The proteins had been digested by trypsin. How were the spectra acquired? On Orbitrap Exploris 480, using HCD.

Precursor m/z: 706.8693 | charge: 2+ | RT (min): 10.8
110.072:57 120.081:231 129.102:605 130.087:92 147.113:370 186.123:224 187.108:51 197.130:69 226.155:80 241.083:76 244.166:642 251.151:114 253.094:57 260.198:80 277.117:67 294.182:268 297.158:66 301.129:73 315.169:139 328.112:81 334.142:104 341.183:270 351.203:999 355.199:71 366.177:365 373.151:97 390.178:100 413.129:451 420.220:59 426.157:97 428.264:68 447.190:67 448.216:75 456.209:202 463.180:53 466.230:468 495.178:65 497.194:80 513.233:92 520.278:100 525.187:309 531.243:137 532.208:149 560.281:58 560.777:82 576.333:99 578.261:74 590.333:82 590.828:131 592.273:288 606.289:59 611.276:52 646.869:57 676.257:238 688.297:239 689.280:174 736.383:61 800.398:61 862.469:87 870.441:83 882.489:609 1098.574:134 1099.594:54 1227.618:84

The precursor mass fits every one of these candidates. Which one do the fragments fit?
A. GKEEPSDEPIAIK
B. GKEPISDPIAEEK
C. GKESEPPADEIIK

Answer: C
For the b and y ions, the match counts are 6 for A, 5 for B and 9 for C.

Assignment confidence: confident, 99%
Peak annotations:
- y8, 882.489
- y1-H2O, 129.102
- y1, 147.113
- b2, 186.123
- b9^2, 456.209
- b3, 315.169
- b5, 531.243
- y10, 1098.574
- b8-NH3^2, 390.178
- b5-H2O, 513.233
- y1-NH3, 130.087
- y11, 1227.618
- y2, 260.198
- b3-H2O, 297.158
- b6-NH3, 611.276